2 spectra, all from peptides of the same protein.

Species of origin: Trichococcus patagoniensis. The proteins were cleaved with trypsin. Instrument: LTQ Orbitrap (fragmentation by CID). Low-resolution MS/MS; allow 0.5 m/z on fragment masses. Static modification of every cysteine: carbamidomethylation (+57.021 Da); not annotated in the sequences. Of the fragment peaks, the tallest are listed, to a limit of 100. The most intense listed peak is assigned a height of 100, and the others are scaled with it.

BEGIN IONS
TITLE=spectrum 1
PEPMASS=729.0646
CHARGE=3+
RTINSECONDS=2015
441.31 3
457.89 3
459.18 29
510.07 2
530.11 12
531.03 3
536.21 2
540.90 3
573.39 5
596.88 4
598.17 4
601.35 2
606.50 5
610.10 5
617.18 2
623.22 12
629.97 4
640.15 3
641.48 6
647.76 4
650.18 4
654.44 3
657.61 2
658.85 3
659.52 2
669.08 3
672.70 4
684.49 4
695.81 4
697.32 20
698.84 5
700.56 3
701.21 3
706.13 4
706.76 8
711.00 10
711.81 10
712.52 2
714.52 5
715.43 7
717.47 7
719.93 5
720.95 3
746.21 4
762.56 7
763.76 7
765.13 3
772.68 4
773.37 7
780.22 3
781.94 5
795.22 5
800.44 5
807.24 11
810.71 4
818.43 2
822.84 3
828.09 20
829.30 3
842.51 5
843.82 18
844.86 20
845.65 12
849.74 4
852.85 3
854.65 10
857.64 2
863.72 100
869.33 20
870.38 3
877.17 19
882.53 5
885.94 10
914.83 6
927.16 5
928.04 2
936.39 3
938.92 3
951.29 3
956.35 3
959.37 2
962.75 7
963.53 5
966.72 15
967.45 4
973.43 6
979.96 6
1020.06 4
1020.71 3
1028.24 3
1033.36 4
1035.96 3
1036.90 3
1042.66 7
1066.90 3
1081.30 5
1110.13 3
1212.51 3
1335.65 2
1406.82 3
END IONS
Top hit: LSKELQEVTAISLNEAPTNK - 99%
Interpreted peaks:
y4: 459.18
y5: 530.11
y5 isotope: 531.03
b13++: 706.76
y7: 773.37
b15++ or b7: 828.09
b16++: 863.72
y8-NH3: 869.33
y8-NH3 isotope: 870.38
y9: 973.43
b11: 1212.51

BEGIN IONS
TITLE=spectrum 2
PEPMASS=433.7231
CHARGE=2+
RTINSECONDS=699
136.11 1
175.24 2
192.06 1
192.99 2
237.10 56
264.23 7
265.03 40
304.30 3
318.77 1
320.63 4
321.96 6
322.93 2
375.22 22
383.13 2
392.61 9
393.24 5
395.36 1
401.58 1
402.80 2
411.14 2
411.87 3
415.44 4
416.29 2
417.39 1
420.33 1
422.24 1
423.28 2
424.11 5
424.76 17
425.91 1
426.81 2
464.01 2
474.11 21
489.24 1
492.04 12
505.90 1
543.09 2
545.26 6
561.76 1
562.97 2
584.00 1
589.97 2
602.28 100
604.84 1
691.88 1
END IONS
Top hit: TYGAVAER - 99%
Interpreted peaks:
a2: 237.10
y5-H2O++: 264.23
b2: 265.03
b3: 321.96
y3: 375.22
b4: 393.24
prec-H2O++: 424.76
y4 or b5-H2O: 474.11
b5: 492.04
y6: 602.28

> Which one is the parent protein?
Putative spermidine/putrescine transport system substrate-binding protein (C8U37_11317, A0A2T5IIH0).

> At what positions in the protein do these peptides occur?
LSKELQEVTAISLNEAPTNK (292-311), TYGAVAER (324-331).

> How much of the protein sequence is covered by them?
The peptides cover 28 of the 357 residues, i.e. 8%.